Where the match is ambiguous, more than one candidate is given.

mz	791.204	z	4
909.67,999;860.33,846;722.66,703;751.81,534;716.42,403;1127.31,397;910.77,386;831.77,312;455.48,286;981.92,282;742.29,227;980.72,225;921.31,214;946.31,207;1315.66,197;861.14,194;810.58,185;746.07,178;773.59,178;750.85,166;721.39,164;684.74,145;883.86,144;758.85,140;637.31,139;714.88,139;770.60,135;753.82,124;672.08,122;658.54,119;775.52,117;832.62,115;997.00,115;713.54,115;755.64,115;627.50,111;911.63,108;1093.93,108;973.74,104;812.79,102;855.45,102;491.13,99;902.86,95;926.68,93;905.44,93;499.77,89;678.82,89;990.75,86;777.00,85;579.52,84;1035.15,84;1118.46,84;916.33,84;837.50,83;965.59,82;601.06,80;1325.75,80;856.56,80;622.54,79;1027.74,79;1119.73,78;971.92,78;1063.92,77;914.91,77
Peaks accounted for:
455.48  y8²⁺
601.06  b11²⁺
627.50  y5
672.08  b13²⁺
722.66  b14²⁺
750.85  b15²⁺
755.64  y6
831.77  y15²⁺
860.33  y16²⁺
909.67  y8
946.31  y18²⁺
980.72  y9
981.92  y19²⁺
1035.15  b20²⁺
1127.31  b22²⁺
1325.75  b13-NH3
Sequences that fit:
1. KPEIAQVIASYAATGPEQLTLAPGQLILIR (0.90)
Modifications: none; Molecular formula: C144H241N37O42; Theoretical neutral mass: 3160.7860 Da; Matched intensity: 43%; Backbone bonds with an ion: 10 of 29; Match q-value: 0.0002; Source protein: Intersectin-1 (Itsn1, Q9Z0R4); Residues: 1068-1097; Organism: Mus musculus; Precursor neutral mass: 3160.787 Da; Residues whose order the peaks leave open: K1-Y11, P16-T20, P23-G24, L26-R30

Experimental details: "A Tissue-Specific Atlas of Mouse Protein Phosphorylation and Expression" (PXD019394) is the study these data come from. The biological source of the sample is Mus musculus. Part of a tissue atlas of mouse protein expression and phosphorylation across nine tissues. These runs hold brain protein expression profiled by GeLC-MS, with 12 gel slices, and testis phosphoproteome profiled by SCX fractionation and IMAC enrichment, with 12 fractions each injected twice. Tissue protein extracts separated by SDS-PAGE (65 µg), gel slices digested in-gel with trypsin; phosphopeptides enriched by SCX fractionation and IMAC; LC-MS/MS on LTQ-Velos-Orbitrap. Conditions of this sample: run type: fraction series; material: brain; extract: whole proteome, in-gel tryptic digest; fraction: 3. Protein cleavage by trypsin. The method of fragmentation was CID. Fragments were measured at unit resolution, so match them within 0.5 m/z.